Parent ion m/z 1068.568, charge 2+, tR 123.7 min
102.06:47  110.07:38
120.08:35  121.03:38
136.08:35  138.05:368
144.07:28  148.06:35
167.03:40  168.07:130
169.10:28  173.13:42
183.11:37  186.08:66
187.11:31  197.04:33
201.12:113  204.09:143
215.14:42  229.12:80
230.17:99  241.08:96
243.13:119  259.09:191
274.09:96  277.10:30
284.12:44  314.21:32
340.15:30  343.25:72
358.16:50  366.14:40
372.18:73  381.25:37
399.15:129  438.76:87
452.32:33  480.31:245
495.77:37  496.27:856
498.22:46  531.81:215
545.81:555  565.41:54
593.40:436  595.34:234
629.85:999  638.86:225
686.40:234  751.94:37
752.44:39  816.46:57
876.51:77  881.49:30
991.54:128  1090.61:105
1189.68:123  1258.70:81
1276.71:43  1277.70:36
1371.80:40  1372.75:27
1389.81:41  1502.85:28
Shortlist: {"(tmt)-LHLPADDVVSIIEEVEE": 0.99}
Modified residues: a TMT 6/10/11-plex tag on the N-terminus
Elemental formula: C92[13C]4H155N20[15N]O33
Explained intensity: 67%
Cleavages seen: 13 of 16
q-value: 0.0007
Observed mass: 2135.121 Da
Peptide ends: one end was not made by the enzyme
Identified fragments:
102.06:47 [imm E]  110.07:38 [imm H]
120.08:35 [unknown]  121.03:38 [unknown]
136.08:35 [unknown]  138.05:368 [unknown]
144.07:28 [unknown]  148.06:35 [y1]
167.03:40 [unknown]  168.07:130 [unknown]
169.10:28 [int. PA]  173.13:42 [int. SI-CO]
183.11:37 [int. SI-H2O]  186.08:66 [unknown]
187.11:31 [int. VS]  197.04:33 [unknown]
201.12:113 [int. SI]  204.09:143 [unknown]
215.14:42 [int. IE-CO]  229.12:80 [int. EV]
230.17:99 [whole tag]  241.08:96 [unknown]
243.13:119 [int. IE]  259.09:191 [y2-H2O]
274.09:96 [unknown]  277.10:30 [y2]
284.12:44 [int. PAD]  314.21:32 [int. SII]
340.15:30 [unknown]  343.25:72 [b1]
358.16:50 [y3-H2O]  366.14:40 [unknown]
372.18:73 [int. IEE]  381.25:37 [unknown]
399.15:129 [int. PADD]  438.76:87 [unknown]
452.32:33 [a2]  480.31:245 [b2]
495.77:37 [unknown]  496.27:856 [unknown]
498.22:46 [int. PADDV]  531.81:215 [unknown]
545.81:555 [b8^2+]  565.41:54 [a3]
593.40:436 [b3]  595.34:234 [b9^2+]
629.85:999 [b10-H2O^2+]  638.86:225 [b10^2+]
686.40:234 [b11-H2O^2+]  751.94:37 [b12^2+]
752.44:39 [b12^2+ isotope]  816.46:57 [b13^2+]
876.51:77 [b6]  881.49:30 [unknown]
991.54:128 [b7]  1090.61:105 [b8]
1189.68:123 [b9]  1258.70:81 [b10-H2O]
1276.71:43 [b10]  1277.70:36 [unknown]
1371.80:40 [b11-H2O]  1372.75:27 [unknown]
1389.81:41 [b11]  1502.85:28 [unknown]

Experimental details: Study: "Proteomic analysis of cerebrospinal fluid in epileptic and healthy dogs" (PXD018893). Species: Canis lupus familiaris. The sample: material: cerebrospinal fluid. Protease for the digest: trypsin. What were the spectra measured on? Q Exactive Plus.